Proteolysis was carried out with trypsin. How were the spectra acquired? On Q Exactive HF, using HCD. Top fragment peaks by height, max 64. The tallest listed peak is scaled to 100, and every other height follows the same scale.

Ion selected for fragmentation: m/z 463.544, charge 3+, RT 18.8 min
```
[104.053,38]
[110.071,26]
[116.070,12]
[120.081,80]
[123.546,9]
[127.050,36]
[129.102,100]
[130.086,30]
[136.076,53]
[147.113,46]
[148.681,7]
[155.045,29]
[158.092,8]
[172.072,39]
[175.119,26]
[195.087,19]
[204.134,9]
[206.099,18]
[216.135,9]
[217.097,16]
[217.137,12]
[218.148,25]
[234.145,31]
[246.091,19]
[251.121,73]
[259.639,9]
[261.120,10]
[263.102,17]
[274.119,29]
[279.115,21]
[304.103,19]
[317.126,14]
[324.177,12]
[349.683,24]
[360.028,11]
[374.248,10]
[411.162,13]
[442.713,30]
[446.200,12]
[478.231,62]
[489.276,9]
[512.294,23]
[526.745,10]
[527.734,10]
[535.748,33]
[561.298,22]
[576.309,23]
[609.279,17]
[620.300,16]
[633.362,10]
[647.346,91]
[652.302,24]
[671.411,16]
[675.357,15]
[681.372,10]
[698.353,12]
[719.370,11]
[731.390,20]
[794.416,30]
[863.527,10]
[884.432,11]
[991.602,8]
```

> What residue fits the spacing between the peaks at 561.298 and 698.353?
gap=137.055; residue=histidine (H); residue mass=137.059

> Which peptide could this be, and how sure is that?
1. GNFDAGEHVNNSK	confident, 99%

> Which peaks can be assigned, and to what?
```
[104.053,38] none
[110.071,26] immonium H
[116.070,12] none
[120.081,80] immonium F
[123.546,9] none
[127.050,36] none
[129.102,100] y1-H2O
[130.086,30] y1-NH3
[136.076,53] none
[147.113,46] y1
[148.681,7] none
[155.045,29] b2-NH3
[158.092,8] none
[172.072,39] b2
[175.119,26] none
[195.087,19] none
[204.134,9] none
[206.099,18] none
[216.135,9] y2-H2O
[217.097,16] none
[217.137,12] none
[218.148,25] none
[234.145,31] y2
[246.091,19] none
[251.121,73] none
[259.639,9] none
[261.120,10] none
[263.102,17] none
[274.119,29] none
[279.115,21] none
[304.103,19] none
[317.126,14] none
[324.177,12] none
[349.683,24] y6(2+)
[360.028,11] none
[374.248,10] none
[411.162,13] none
[442.713,30] y8(2+)
[446.200,12] none
[478.231,62] y9(2+)
[489.276,9] none
[512.294,23] none
[526.745,10] y10-H2O(2+)
[527.734,10] none
[535.748,33] y10(2+)
[561.298,22] y5
[576.309,23] none
[609.279,17] y11(2+)
[620.300,16] none
[633.362,10] none
[647.346,91] none
[652.302,24] none
[671.411,16] none
[675.357,15] none
[681.372,10] none
[698.353,12] y6
[719.370,11] none
[731.390,20] none
[794.416,30] none
[863.527,10] none
[884.432,11] y8
[991.602,8] none
```

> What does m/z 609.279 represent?
Ion y11(2+) is the peak at m/z 609.279: the last 11 residues (FDAGEHVNNSK), charge 2+.

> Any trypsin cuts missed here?
The peptide contains none.